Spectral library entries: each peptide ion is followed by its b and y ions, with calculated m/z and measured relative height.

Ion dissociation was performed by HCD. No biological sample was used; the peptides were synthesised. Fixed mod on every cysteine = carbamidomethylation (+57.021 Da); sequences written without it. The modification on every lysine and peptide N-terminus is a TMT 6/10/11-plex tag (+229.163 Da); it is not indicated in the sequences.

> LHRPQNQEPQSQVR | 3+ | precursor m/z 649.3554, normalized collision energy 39
175.119	569	y1
274.187	30	y2
318.711	110	b3(2+)
343.254	190	b1
357.698	160	y6(2+)
367.237	30	b4(2+)
402.246	60	y3
431.266	50	b5(2+)
488.288	160	b6(2+)
489.278	120	y4
552.317	160	b7(2+)
616.839	909	b8(2+)
617.337	649	y5
636.414	60	b3
655.826	60	y11(2+)
665.365	150	b9(2+)
714.389	999	y6
729.394	340	b10(2+)
733.877	90	y12(2+)
772.910	180	b11(2+)
802.406	370	y13(2+)
836.939	340	b12(2+)
843.432	170	y7
886.474	210	b13(2+)
971.490	80	y8
1085.533	70	y9
1232.670	30	b8
1310.645	150	y11

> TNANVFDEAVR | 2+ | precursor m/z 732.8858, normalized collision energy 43
175.119	979	y1
274.187	90	y2
331.218	240	b1
345.224	450	y3
445.261	300	b2
474.267	999	y4
516.298	240	b3
589.294	70	y5
630.341	669	b4
729.409	310	b5
736.362	60	y6
835.431	40	y7
876.478	60	b6
949.474	50	y8
991.505	210	b7
1020.511	60	y9
1120.547	90	b8
1134.554	70	y10
1191.584	40	b9

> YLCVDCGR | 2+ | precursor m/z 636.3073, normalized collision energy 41
175.119	350	y1
232.140	90	y2
392.171	999	y3
393.234	360	b1
506.318	220	b2
507.198	100	y4
606.266	30	y5
666.348	290	b3
765.417	40	b4
766.297	70	y6
879.381	100	y7
880.444	210	b5

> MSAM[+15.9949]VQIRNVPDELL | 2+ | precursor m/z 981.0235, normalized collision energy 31
361.211	777	b1
448.243	444	b2
519.280	333	b3
586.308	555	y5
638.839	111	b9(2+)
648.370	222	y11(2+)
666.315	111	b4
688.373	222	b10(2+)
794.413	999	b12(2+)
858.934	444	b13(2+)
915.476	333	b14(2+)
955.521	222	y8
1006.526	111	b7
1196.663	111	y10
1295.732	222	y11

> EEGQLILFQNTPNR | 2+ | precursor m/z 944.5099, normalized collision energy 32
175.119	370	y1
289.162	30	y2
359.213	869	b1
386.215	509	y3
487.262	270	y4
488.255	889	b2
545.277	280	b3
601.305	200	y5
673.335	829	b4
729.364	290	y6
786.419	959	b5
876.432	470	y7
899.504	999	b6
989.516	589	y8
1012.588	579	b7
1102.600	340	y9
1159.656	230	b8
1215.684	230	y10
1287.715	120	b9
1343.743	80	y11
1400.765	350	y12
1401.758	240	b10
1502.805	110	b11
1529.807	260	y13

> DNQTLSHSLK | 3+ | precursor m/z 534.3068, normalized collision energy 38
245.184	58	y2(2+)
345.197	72	b1
357.229	261	y4(2+)
376.276	536	y1
400.745	87	y5(2+)
459.240	101	b2
489.360	463	y2
513.264	72	b7(2+)
556.780	101	b8(2+)
576.392	999	y3
587.299	261	b3
628.862	29	y9(2+)
688.346	391	b4
713.451	159	y4
800.483	174	y5
801.430	246	b5
888.462	333	b6

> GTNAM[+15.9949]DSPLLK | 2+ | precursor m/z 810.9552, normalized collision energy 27
287.192	90	b1
376.276	599	y1
388.239	90	b2
489.360	170	y2
502.282	120	b3
573.319	120	b4
602.444	10	y3
699.497	290	y4
720.355	60	b5
786.529	999	y5
835.382	629	b6
901.556	80	y6
922.414	130	b7
1048.591	40	y7
1119.628	30	y8
1132.551	60	b9
1233.671	20	y9
1245.635	120	b10
1334.719	20	y10

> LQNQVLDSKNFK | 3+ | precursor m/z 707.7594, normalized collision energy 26
343.254	67	b1
541.342	999	y5(2+)
598.856	67	y6(2+)
655.398	67	y7(2+)
742.945	67	b9(2+)
825.983	67	y10(2+)
890.012	133	y11(2+)
1040.594	400	b7